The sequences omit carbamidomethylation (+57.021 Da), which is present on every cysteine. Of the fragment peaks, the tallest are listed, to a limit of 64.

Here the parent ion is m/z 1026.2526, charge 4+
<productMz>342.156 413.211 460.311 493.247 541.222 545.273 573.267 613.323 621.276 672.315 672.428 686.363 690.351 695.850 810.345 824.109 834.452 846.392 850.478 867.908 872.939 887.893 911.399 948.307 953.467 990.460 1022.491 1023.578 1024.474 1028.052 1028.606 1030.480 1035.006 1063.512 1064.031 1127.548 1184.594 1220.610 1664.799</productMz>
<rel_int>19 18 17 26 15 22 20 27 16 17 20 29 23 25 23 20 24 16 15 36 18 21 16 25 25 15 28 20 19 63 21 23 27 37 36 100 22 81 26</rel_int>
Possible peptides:
  VFYYLGELNDSLSYALGAGSLFDVSEDSDYIHTLLSK | low
Neutral mass: 4100.981 Da
Matched peaks:
y21++ 1127.548
y19++ 1063.512
b5 686.363
y18++ 1035.006
b14 1664.799
y18+++ 690.351
a4 545.273
b4 573.267
y4 460.311

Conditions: Organism: Arabidopsis thaliana. Experimental condition: extract: IgG bead affinity purification, in-gel tryptic digest. The protein sample was treated with trypsin for digestion. Acquisition was done on maXis.